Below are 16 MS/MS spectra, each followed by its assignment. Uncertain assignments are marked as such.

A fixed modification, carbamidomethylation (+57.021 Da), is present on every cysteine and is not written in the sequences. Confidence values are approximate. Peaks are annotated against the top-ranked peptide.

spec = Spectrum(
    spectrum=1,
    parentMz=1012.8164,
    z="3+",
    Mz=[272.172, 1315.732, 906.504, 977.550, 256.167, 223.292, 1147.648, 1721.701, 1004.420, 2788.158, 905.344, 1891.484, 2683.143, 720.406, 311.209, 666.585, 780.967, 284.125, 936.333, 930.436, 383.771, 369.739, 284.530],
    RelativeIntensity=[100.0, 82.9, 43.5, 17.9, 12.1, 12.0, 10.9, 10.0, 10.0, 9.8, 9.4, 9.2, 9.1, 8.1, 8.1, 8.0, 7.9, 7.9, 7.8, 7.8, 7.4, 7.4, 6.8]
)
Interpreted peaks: 720.406 is y6+; 906.504 is y8+; 977.550 is y9+; 1147.648 is y11+; 1315.732 is y13+; 905.344 is b7+; 1004.420 is b8+; 1721.701 is b14+; 284.125 is DPA internal
Best match: AHNYCCVVETSVWDPAGLASVFGILDR, probability 90%

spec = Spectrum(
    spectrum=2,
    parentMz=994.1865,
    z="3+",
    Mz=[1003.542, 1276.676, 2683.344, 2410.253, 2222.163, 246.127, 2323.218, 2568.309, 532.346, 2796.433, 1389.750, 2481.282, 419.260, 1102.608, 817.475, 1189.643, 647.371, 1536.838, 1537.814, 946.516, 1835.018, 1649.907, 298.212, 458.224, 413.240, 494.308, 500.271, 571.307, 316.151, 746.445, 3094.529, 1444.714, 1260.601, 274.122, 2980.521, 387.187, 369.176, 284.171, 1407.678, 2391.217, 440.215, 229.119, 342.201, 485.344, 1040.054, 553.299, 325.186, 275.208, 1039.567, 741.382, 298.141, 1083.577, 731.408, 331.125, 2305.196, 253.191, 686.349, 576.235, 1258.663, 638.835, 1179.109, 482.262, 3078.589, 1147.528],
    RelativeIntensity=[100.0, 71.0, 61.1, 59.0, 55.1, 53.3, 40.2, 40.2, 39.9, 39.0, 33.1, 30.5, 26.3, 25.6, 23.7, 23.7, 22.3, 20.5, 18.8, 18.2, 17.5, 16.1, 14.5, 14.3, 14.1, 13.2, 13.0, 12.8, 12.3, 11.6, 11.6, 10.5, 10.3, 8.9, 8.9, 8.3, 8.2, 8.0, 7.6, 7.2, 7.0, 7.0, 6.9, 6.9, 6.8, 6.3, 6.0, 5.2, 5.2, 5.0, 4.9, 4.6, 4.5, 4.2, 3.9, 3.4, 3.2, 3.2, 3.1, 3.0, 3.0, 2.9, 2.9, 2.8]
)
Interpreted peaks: 275.208 is y2+; 419.260 is y4+; 532.346 is y5+; 647.371 is y6+; 746.445 is y7+; 817.475 is y8+; 946.516 is y9+; 1003.542 is y10+; 1102.608 is y11+; 1189.643 is y12+; 1276.676 is y13+; 638.835 is y13++; 1389.750 is y14+; 1536.838 is y15+; 1649.907 is y16+; 1835.018 is y18+; 1039.567 is y21++; 2222.163 is y23+; 2323.218 is y24+; 2410.253 is y25+; 2481.282 is y26+; 2568.309 is y27+; 2683.344 is y28+; 2796.433 is y29+; 298.212 is b3+; 413.240 is b4+; 500.271 is b5+; 571.307 is b6+; 1444.714 is b16+; 1258.663 is y13-H2O+; 2305.196 is y24-H2O+; 482.262 is b5-H2O+; 553.299 is b6-H2O+; 741.382 is b8-H2O+; 229.119 is LD internal; 298.141 is LDS-H2O internal; 316.151 is LDS internal; 331.125 is SAGD internal; 342.201 is ILD internal; 387.187 is LDSA internal
Best match: AILDSASTGSAGDGKIFISSVGEAVDIGSKK, probability 99%

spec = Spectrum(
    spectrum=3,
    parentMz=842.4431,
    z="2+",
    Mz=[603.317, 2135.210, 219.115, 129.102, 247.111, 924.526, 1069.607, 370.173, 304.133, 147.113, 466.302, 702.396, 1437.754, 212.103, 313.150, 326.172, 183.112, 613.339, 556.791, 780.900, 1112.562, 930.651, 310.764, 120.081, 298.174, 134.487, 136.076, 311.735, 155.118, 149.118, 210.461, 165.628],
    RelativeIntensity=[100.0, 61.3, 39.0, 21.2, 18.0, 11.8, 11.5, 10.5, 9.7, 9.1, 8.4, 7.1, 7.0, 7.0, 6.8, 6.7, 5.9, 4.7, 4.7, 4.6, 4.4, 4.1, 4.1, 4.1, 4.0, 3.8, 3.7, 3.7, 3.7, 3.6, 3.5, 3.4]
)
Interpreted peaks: 147.113 is y1+; 603.317 is y5+; 247.111 is b2+; 304.133 is b3+; 129.102 is y1-H2O+; 183.112 is b2-CH4SO+; 219.115 is a2+; 212.103 is PN internal; 313.150 is PNT internal; 326.172 is VPE internal; 370.173 is GPNT internal; 466.302 is PGVIV internal
Best match: M[+15.9949]VGPNTPGVIVPEVMK, probability 90%

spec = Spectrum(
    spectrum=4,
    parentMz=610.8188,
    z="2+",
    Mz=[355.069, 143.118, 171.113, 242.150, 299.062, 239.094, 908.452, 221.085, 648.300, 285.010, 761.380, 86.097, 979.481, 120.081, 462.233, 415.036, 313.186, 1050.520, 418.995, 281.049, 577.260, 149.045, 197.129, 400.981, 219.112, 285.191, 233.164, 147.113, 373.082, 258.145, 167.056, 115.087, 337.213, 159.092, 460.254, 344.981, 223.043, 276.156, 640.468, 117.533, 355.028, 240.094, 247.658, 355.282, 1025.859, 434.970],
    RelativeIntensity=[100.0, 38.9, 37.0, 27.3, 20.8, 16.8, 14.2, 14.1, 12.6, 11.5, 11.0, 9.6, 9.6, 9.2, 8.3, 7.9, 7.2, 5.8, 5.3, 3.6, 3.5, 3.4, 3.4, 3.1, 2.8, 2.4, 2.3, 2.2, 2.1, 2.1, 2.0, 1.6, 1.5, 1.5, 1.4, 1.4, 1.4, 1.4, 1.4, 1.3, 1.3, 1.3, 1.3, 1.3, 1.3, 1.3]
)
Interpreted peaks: 147.113 is y1+; 276.156 is y2+; 462.233 is y3+; 577.260 is y4+; 648.300 is y5+; 761.380 is y6+; 908.452 is y7+; 979.481 is y8+; 1050.520 is y9+; 171.113 is b2+; 242.150 is b3+; 313.186 is b4+; 460.254 is b5+; 258.145 is y2-H2O+; 143.118 is a2+; 285.191 is a4+; 219.112 is AF internal; 86.097 is immonium L/I; 120.081 is immonium F; 159.092 is immonium W
Best match: GLAAFLADWEK, probability 99%

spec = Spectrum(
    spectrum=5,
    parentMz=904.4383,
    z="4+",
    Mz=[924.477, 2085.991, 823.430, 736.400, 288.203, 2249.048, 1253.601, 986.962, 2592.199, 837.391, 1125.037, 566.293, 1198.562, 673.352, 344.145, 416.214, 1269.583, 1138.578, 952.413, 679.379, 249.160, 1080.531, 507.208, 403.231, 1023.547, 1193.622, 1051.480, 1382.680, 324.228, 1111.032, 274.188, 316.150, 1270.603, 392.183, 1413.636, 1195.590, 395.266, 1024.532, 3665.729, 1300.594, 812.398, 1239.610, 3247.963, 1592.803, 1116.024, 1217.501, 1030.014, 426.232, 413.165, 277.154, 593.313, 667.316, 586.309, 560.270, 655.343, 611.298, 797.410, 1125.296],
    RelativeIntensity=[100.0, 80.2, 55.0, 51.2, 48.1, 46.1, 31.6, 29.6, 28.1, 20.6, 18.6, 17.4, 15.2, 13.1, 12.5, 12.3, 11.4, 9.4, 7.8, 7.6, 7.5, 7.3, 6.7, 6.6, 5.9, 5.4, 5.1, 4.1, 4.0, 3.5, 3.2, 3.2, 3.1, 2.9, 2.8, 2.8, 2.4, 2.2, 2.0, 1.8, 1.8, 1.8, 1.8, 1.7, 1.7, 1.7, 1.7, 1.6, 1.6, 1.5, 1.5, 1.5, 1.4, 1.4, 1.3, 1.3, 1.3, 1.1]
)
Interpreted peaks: 288.203 is y2+; 403.231 is y3+; 566.293 is y4+; 679.379 is y5+; 736.400 is y6+; 823.430 is y7+; 924.477 is y8+; 1023.547 is y9+; 1138.578 is y10+; 1253.601 is y11+; 416.214 is b4+; 560.270 is b6+; 673.352 is b7+; 812.398 is b16++; 986.962 is b19++; 2085.991 is b20+; 2249.048 is b21+; 1125.037 is b21++; 2592.199 is b24+; 655.343 is b7-H2O+; 1116.024 is b21-H2O++; 249.160 is LY-CO internal; 277.154 is LY internal; 316.150 is SDL internal; 344.145 is IDD internal; 392.183 is DLY internal; 507.208 is YIDD internal
Best match: KATDGSLPANELMHGTFSDLYIDDVTSGLYDLR, probability 99%

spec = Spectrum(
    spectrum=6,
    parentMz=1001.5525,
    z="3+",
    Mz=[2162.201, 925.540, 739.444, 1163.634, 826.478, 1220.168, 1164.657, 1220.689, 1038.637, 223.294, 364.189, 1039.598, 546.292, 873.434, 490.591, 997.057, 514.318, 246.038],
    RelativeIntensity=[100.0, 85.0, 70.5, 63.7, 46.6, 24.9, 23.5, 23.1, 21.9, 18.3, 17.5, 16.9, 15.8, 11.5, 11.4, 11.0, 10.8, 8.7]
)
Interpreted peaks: 739.444 is y7+; 826.478 is y8+; 925.540 is y9+; 1038.637 is y10+; 997.057 is y18++; 1163.634 is y21++; 1220.168 is y22++; 364.189 is b3+; 546.292 is b5-H2O+
Best match: TVYSLLYGLANYRVDVHLVSPPSLAVR, probability 90%

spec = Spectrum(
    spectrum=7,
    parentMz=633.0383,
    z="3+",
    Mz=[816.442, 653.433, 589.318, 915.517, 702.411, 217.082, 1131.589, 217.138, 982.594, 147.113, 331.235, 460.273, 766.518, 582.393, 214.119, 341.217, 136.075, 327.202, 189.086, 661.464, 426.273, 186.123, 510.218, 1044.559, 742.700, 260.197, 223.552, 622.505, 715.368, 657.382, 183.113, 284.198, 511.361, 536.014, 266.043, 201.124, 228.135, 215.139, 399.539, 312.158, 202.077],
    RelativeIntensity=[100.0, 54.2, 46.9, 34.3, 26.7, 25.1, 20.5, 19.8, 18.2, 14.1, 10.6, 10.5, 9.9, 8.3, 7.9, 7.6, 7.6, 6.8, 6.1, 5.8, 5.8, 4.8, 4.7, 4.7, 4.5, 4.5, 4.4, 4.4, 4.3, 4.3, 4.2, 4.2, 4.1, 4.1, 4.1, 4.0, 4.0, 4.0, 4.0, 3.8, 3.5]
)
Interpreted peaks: 147.113 is y1+; 260.197 is y2+; 331.235 is y3+; 460.273 is y4+; 589.318 is y5+; 702.411 is y6+; 816.442 is y7+; 915.517 is y8+; 1044.559 is y9+; 1131.589 is y10+; 511.361 is b5+; 582.393 is b6+; 653.433 is b7+; 766.518 is b8+; 982.594 is b10+; 183.113 is LS-H2O internal; 186.123 is VN-CO internal; 189.086 is SE-CO internal; 201.124 is LS internal; 214.119 is VN internal; 217.082 is SE internal; 228.135 is NI internal; 284.198 is ALV internal; 327.202 is VNI internal
Best match: VKALVAALSEVNIEEALK, probability 99%

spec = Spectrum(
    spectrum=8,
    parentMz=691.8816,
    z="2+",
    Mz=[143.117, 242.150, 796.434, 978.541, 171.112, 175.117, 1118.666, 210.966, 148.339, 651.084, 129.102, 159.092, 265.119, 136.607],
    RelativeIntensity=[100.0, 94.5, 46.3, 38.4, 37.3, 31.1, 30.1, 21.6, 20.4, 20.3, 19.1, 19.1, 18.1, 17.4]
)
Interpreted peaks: 175.117 is y1+; 796.434 is y7+; 171.112 is b2+; 242.150 is b3+; 978.541 is y9-CH4SO+; 143.117 is a2+
Best match: GIAVM[+15.9949]VGNHIVTR, probability 90%

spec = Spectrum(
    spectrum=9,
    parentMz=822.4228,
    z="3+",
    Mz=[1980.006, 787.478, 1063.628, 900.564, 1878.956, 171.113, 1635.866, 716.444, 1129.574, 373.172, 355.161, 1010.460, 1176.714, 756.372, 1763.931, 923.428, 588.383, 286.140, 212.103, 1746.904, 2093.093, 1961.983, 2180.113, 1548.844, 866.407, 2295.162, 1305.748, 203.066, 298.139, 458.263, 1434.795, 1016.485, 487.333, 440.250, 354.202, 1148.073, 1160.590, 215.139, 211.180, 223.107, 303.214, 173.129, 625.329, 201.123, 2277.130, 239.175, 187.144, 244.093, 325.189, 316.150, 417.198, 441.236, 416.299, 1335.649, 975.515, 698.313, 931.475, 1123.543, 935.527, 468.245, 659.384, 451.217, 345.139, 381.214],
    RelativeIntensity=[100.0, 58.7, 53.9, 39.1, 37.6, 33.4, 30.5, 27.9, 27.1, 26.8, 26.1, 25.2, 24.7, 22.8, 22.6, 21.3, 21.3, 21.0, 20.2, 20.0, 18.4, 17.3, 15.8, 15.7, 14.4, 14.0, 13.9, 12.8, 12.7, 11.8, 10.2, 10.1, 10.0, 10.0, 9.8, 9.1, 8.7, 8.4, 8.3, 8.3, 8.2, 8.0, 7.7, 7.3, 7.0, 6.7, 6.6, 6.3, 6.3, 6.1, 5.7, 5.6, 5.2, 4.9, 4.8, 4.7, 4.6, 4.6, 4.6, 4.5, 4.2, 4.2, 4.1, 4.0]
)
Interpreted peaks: 303.214 is y2+; 416.299 is y3+; 487.333 is y4+; 588.383 is y5+; 716.444 is y6+; 787.478 is y7+; 900.564 is y8+; 1063.628 is y9+; 1176.714 is y10+; 1305.748 is y11+; 1434.795 is y12+; 1548.844 is y13+; 1635.866 is y14+; 1763.931 is y15+; 1878.956 is y16+; 1980.006 is y17+; 2093.093 is y18+; 2180.113 is y19+; 2295.162 is y20+; 1148.073 is y20++; 171.113 is b2+; 286.140 is b3+; 373.172 is b4+; 1746.904 is y15-NH3+; 931.475 is y16-NH3++; 1961.983 is y17-H2O+; 2277.130 is y20-H2O+; 355.161 is b4-H2O+; 468.245 is b5-H2O+; 173.129 is SL-CO internal; 187.144 is LT-CO internal; 201.123 is SL internal; 203.066 is DS internal; 215.139 is LT internal; 244.093 is DQ internal; 298.139 is IDS-H2O internal; 316.150 is IDS internal; 345.139 is TDQ internal; 417.198 is DSLT internal
Best match: GIDSLTDQSNEELYLAQTALRK, probability 99%

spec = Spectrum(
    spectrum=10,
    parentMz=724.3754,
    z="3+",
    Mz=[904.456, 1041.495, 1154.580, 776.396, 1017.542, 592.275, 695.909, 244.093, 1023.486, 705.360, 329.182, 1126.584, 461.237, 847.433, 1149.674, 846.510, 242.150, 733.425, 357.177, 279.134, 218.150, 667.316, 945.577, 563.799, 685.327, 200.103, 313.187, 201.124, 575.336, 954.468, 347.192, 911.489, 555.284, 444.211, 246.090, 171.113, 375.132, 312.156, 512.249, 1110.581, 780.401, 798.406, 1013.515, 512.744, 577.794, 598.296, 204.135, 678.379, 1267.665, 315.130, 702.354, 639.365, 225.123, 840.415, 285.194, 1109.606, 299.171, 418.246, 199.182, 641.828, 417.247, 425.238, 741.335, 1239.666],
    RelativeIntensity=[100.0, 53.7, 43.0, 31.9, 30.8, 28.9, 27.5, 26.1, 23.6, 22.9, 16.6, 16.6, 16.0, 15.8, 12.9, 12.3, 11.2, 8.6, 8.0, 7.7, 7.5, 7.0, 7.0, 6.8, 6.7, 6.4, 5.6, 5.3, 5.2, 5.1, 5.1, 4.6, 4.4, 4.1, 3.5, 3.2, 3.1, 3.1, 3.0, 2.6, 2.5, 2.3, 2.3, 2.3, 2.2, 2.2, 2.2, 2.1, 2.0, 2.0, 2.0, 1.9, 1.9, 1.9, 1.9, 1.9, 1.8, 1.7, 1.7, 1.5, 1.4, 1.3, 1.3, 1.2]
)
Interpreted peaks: 218.150 is y2+; 347.192 is y3+; 461.237 is y4+; 592.275 is y5+; 705.360 is y6+; 776.396 is y7+; 847.433 is y8+; 904.456 is y9+; 1017.542 is y10+; 244.093 is b3+; 357.177 is b4+; 840.415 is b8+; 954.468 is b9+; 1041.495 is b10+; 1154.580 is b11+; 577.794 is b11++; 1267.665 is b12+; 201.124 is y2-NH3+; 329.182 is y3-H2O+; 444.211 is y4-NH3+; 1013.515 is y19-NH3++; 1023.486 is b10-H2O+; 512.249 is b10-H2O++; 512.744 is b10-NH3++; 1126.584 is a11+; 1239.666 is a12+; 171.113 is LG internal; 200.103 is GAA internal; 242.150 is LGA internal; 246.090 is MN internal; 313.187 is LGAA internal; 315.130 is NEA internal; 375.132 is MNE internal; 598.296 is PRETN internal; 685.327 is PRETNS internal
Best match: AGDIPRETNSLLGAAIMNEAK, probability 99%

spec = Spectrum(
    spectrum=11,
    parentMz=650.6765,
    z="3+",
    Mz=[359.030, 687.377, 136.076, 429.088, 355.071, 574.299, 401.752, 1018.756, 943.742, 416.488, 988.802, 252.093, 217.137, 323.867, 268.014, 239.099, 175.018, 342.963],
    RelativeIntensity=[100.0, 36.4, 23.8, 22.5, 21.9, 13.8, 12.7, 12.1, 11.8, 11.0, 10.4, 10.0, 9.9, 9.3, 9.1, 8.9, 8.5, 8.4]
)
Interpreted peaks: 574.299 is y5+; 687.377 is y6+; 217.137 is a2+; 136.076 is immonium Y
Best match: MIVGPDGFLYAVIGDLNR, probability 60%

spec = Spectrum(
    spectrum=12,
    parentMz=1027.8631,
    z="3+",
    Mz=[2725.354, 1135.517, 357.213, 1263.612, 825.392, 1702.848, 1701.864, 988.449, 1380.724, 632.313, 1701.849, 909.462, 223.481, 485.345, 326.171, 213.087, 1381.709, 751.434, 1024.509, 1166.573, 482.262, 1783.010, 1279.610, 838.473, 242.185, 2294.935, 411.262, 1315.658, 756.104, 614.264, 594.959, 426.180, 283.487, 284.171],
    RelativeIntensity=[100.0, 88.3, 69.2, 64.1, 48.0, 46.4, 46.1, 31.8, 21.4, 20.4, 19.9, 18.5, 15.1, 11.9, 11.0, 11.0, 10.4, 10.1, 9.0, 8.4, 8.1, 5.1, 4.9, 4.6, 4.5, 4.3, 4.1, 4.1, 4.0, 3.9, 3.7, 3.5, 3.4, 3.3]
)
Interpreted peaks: 825.392 is y8+; 988.449 is y9+; 1135.517 is y10+; 1263.612 is y11+; 632.313 is y11++; 1701.864 is y15+; 2725.354 is y25+; 242.185 is b2+; 357.213 is b3+; 751.434 is b7+; 838.473 is b8+; 1380.724 is b13+; 213.087 is DP internal; 326.171 is IDP internal; 482.262 is PPTVS internal
Best match: KIDPPTVSPNMTVPDLIKFYGSTGYNAR, probability 90%

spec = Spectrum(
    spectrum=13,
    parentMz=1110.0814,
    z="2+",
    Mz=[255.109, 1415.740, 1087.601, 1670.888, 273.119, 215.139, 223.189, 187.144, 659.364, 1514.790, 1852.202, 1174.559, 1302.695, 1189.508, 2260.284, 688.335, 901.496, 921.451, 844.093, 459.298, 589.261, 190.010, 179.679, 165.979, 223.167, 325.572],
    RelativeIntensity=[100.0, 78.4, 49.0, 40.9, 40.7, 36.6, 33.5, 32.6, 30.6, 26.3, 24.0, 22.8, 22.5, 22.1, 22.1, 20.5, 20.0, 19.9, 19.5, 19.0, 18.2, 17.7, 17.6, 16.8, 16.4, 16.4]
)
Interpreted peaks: 459.298 is y4+; 659.364 is y6+; 901.496 is y8+; 1087.601 is y10+; 1415.740 is y13+; 1514.790 is y14+; 1670.888 is y16+; 273.119 is b3+; 255.109 is b3-H2O+; 589.261 is b6-NH3+; 688.335 is b7-NH3+; 187.144 is TL-CO internal; 215.139 is TL internal
Best match: NGTLYGVVNDVSVELAEAIQK, probability 90%

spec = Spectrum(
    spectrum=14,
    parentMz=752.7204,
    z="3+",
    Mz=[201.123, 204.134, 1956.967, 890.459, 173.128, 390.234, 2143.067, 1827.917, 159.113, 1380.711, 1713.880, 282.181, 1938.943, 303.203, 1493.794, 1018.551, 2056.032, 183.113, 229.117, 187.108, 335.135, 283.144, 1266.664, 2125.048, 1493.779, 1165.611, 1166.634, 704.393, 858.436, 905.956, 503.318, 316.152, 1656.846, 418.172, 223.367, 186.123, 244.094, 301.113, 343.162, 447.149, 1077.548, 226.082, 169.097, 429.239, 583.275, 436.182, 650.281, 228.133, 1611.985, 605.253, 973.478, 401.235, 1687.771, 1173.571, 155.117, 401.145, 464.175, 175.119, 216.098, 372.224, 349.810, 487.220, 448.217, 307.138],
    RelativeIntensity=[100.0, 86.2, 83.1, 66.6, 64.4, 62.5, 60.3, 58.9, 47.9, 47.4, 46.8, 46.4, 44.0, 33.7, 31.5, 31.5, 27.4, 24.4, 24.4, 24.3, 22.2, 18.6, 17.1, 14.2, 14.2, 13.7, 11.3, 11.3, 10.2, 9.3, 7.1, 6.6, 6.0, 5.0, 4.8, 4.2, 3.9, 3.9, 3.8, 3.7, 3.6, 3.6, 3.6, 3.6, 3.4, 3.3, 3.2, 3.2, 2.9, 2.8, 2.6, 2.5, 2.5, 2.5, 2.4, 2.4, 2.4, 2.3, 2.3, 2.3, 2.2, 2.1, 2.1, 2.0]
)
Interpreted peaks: 204.134 is y2+; 303.203 is y3+; 390.234 is y4+; 503.318 is y5+; 704.393 is y7+; 890.459 is y9+; 1018.551 is y10+; 1165.611 is y11+; 1266.664 is y12+; 1380.711 is y13+; 1493.794 is y14+; 1656.846 is y15+; 1713.880 is y16+; 1827.917 is y17+; 1956.967 is y18+; 2056.032 is y19+; 2143.067 is y20+; 201.123 is b2+; 186.123 is y2-H2O+; 187.108 is y2-NH3+; 372.224 is y4-H2O+; 905.956 is y17-NH3++; 1938.943 is y18-H2O+; 2125.048 is y20-H2O+; 183.113 is b2-H2O+; 282.181 is b3-H2O+; 583.275 is b6-NH3+; 858.436 is b8-H2O+; 173.128 is a2+; 216.098 is NT internal; 226.082 is EN-H2O internal; 228.133 is IN internal; 229.117 is VE internal; 244.094 is EN internal; 301.113 is ENG internal; 316.152 is SVE internal; 335.135 is NGY internal; 343.162 is VEN internal; 448.217 is NGYI internal; 464.175 is ENGY internal
Best match: ISVENGYINTFKGENSISVGK, probability 99%

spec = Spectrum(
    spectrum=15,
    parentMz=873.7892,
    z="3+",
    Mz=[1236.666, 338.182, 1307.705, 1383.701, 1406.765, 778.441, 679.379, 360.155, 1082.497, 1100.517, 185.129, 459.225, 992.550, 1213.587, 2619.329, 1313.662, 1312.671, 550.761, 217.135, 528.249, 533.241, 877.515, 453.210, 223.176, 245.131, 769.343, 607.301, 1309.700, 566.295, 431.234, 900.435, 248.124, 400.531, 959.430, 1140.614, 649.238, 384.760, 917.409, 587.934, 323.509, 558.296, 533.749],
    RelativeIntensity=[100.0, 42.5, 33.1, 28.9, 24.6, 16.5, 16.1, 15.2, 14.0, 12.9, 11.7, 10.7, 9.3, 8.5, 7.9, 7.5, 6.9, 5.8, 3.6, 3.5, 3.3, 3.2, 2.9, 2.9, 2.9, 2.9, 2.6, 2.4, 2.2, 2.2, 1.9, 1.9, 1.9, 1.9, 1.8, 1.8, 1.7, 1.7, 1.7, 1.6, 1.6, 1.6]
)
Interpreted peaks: 338.182 is y2+; 453.210 is y3+; 566.295 is y4+; 679.379 is y5+; 778.441 is y6+; 877.515 is y7+; 992.550 is y8+; 1236.666 is y10+; 1307.705 is y11+; 1406.765 is y12+; 185.129 is b2+; 1100.517 is b11+; 550.761 is b11++; 1213.587 is b12+; 607.301 is b12++; 1312.671 is b13+; 1383.701 is b14+; 1082.497 is b11-H2O+; 217.135 is PF-CO internal; 245.131 is PF internal; 360.155 is PFD internal; 459.225 is PFDV internal; 558.296 is PFDVV internal
Best match: LAESGGRNNNSIVAPFDVVLLDYR, probability 99%

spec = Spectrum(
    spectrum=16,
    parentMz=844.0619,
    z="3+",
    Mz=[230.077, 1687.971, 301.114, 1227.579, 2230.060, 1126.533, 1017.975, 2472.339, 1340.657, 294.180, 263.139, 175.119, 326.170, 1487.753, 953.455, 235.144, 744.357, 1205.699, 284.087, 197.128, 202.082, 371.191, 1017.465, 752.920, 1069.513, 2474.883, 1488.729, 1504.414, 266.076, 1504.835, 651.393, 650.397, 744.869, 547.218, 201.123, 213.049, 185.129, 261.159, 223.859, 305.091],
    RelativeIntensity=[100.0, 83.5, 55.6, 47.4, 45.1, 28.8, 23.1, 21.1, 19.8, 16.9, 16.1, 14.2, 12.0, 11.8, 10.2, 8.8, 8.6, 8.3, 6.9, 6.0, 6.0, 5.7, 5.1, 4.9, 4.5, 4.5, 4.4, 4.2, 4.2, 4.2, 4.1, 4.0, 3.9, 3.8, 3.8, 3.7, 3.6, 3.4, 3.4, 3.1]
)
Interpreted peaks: 175.119 is y1+; 650.397 is y5+; 1069.513 is y9+; 1126.533 is y10+; 1227.579 is y11+; 1340.657 is y12+; 1017.465 is y18++; 2230.060 is y20+; 230.077 is b2+; 301.114 is b3+; 213.049 is b2-NH3+; 284.087 is b3-NH3+; 202.082 is a2+; 197.128 is PV internal; 201.123 is TV internal; 261.159 is LF internal; 305.091 is GSC internal; 326.170 is PVE internal
Best match: NDAPVEGSCLFLTGCSGDKFTVR, probability 90%

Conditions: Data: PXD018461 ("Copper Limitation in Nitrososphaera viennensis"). Sample: Nitrososphaera viennensis EN76. Proteins were digested with trypsin. Data were collected on Q Exactive Plus. Fragment peaks have been charge-reduced to 1+ wherever their charge could be determined.